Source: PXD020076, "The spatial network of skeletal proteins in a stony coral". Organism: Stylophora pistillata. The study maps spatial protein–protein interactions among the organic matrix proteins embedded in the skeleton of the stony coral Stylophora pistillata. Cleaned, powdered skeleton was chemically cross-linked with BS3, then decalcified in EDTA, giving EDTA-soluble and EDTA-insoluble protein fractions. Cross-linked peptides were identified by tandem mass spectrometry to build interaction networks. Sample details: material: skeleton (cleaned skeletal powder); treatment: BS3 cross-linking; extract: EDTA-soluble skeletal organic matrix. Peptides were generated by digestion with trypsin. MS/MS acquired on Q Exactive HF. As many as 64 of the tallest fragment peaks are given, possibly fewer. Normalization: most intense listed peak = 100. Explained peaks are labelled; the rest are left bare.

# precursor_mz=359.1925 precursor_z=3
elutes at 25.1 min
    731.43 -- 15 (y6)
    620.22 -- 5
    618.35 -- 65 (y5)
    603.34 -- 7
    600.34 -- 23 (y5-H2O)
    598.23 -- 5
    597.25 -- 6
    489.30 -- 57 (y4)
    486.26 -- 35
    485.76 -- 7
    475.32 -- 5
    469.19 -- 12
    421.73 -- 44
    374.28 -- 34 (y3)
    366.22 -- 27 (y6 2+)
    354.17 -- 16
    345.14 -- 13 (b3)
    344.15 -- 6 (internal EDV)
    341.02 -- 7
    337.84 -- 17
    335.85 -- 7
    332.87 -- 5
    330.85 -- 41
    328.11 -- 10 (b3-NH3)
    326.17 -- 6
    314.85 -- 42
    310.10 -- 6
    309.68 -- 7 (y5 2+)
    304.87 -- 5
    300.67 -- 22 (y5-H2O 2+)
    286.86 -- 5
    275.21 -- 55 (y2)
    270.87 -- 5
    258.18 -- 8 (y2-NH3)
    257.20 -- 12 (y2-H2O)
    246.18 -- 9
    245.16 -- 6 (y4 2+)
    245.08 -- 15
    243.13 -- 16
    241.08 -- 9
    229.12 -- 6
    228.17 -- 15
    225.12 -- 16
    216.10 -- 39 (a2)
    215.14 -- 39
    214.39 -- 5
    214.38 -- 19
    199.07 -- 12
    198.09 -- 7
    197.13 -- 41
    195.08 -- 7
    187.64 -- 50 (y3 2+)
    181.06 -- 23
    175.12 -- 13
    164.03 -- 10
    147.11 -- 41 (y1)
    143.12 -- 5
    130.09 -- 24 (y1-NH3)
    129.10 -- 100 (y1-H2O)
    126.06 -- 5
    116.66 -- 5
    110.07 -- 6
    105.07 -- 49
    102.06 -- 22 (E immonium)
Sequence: QDTLEDVKK
Probability: 99%
Modifications: none; Backbone bonds with an ion: 6 of 8; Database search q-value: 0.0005; From protein: Protein strawberry notch-like 1 (SBNO1, A0A2B4S4A6); Residues: 1269-1277; Taxon: Stylophora pistillata; Neutral mass: 1074.556 Da; Residues the ladder does not order: Q1-T3